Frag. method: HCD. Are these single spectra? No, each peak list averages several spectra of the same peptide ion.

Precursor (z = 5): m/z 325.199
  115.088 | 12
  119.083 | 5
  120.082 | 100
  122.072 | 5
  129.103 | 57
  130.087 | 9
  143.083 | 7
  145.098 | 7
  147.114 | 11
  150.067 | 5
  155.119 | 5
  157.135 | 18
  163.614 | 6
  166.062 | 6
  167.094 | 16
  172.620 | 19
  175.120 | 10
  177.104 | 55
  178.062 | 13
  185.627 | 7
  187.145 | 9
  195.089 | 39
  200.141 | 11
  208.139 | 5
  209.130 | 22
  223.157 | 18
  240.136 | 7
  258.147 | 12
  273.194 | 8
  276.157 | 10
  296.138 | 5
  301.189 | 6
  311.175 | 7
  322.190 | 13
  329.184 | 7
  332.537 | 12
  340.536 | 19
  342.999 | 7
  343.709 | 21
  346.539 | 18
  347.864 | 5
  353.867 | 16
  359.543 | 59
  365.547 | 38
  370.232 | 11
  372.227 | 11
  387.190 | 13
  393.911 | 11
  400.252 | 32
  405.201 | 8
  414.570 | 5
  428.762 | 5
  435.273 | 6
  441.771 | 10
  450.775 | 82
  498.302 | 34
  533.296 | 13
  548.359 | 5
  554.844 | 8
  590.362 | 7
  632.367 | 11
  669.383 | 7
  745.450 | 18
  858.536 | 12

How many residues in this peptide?
A total of 15 residues.

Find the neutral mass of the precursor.
Neutral mass: 1620.959 Da; formula: (m/z − 1.00728) × 5.

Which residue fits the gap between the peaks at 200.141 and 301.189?
The distance between the peaks is 101.048, which fits the residue mass of threonine (T), 101.048.

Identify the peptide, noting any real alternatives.
AKTAAALHILVKEEK
P(correct): 0.99

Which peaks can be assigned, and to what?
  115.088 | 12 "none"
  119.083 | 5 "none"
  120.082 | 100 "none"
  122.072 | 5 "none"
  129.103 | 57 "y(1)-H2O"
  130.087 | 9 "y(1)-NH3"
  143.083 | 7 "none"
  145.098 | 7 "none"
  147.114 | 11 "y(1)"
  150.067 | 5 "none"
  155.119 | 5 "none"
  157.135 | 18 "none"
  163.614 | 6 "none"
  166.062 | 6 "none"
  167.094 | 16 "none"
  172.620 | 19 "none"
  175.120 | 10 "none"
  177.104 | 55 "none"
  178.062 | 13 "none"
  185.627 | 7 "none"
  187.145 | 9 "none"
  195.089 | 39 "none"
  200.141 | 11 "b(2)"
  208.139 | 5 "none"
  209.130 | 22 "none"
  223.157 | 18 "none"
  240.136 | 7 "none"
  258.147 | 12 "y(2)-H2O"
  273.194 | 8 "a(3)"
  276.157 | 10 "y(2)"
  296.138 | 5 "none"
  301.189 | 6 "b(3)"
  311.175 | 7 "none"
  322.190 | 13 "ALH internal"
  329.184 | 7 "none"
  332.537 | 12 "y(8) 3+"
  340.536 | 19 "none"
  342.999 | 7 "none"
  343.709 | 21 "none"
  346.539 | 18 "none"
  347.864 | 5 "none"
  353.867 | 16 "none"
  359.543 | 59 "none"
  365.547 | 38 "none"
  370.232 | 11 "y(9) 3+"
  372.227 | 11 "b(4)"
  387.190 | 13 "y(3)-H2O"
  393.911 | 11 "y(10) 3+"
  400.252 | 32 "none"
  405.201 | 8 "y(3)"
  414.570 | 5 "none"
  428.762 | 5 "none"
  435.273 | 6 "ALHI internal"
  441.771 | 10 "none"
  450.775 | 82 "none"
  498.302 | 34 "y(8) 2+"
  533.296 | 13 "y(4)"
  548.359 | 5 "none"
  554.844 | 8 "y(9) 2+"
  590.362 | 7 "y(10) 2+"
  632.367 | 11 "y(5)"
  669.383 | 7 "none"
  745.450 | 18 "y(6)"
  858.536 | 12 "y(7)"

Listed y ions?
y1, y2, y3, y4, y5, y6, y7, y8, y9 and y10.